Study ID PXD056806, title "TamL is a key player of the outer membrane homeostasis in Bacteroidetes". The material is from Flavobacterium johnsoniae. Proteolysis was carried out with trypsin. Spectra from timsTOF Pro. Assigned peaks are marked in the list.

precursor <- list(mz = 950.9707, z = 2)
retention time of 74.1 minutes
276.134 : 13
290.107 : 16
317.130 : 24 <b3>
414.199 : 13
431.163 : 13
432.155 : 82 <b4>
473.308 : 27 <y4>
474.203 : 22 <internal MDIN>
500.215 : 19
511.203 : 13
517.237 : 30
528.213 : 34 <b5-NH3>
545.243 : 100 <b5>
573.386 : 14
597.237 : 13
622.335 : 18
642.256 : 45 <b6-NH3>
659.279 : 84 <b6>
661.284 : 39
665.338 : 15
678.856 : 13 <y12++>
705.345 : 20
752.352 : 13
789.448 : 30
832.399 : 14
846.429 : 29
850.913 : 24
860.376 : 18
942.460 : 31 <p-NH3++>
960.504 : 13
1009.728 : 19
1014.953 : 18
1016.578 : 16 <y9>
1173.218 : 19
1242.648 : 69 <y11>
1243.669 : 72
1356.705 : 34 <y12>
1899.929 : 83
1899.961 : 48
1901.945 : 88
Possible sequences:
1. NAMDINPEDIESVNVLK	0.90
PTMs: none
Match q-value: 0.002
Observed mass: 1899.927 Da
Peptide ends: one end was not made by the enzyme
Order not fixed by the main ion series: N1-M3, P7-E8, D9-V13, N14-K17